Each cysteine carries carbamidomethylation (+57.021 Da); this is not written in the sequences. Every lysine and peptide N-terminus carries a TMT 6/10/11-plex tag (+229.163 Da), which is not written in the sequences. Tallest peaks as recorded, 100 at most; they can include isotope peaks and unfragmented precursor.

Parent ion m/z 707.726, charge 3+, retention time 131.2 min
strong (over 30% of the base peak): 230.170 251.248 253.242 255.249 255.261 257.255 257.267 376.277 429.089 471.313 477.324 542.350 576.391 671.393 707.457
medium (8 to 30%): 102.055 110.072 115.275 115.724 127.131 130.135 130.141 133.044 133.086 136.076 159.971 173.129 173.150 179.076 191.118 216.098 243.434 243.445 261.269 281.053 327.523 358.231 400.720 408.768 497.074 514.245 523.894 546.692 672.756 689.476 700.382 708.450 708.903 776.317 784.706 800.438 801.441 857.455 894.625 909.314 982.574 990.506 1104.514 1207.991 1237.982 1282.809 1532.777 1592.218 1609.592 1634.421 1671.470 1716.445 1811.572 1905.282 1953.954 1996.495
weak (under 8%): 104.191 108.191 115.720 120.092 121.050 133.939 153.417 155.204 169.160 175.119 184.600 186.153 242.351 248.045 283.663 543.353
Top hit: GALAEEGCSLSQIVTK (99%)
Mods: only the fixed ones
Molecular formula: C85[13C]8H159N21[15N]2O30S
Calculated mass: 2120.1553 Da
Bond coverage: 11 of 15
Termini: one end was not made by the enzyme
Fragment matches:
b5	671.393
cleaved tag	230.170
y3	576.391
y2	477.324
b4	542.350
y1	376.277
b3	471.313
tag reporter	127.131
tag reporter	130.141
y4	689.476
immonium E	102.055
tag reporter	130.135
b9	1104.514
b7	857.455
b6	800.438
immonium C(cam)	133.044
b2	358.231
b6 isotope	801.441
b4 isotope	543.353

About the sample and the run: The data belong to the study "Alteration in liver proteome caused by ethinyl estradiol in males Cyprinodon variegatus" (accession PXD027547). Source species: Cyprinodon variegatus. The sample: run type: fraction series; material: liver; sex: male; TMT mix: 5 ethinyl estradiol 100 ng/L pools and 5 solvent control (DMSO) pools; time: 7 days exposure. The enzyme used for digestion was trypsin. MS instrument: LTQ Orbitrap Elite.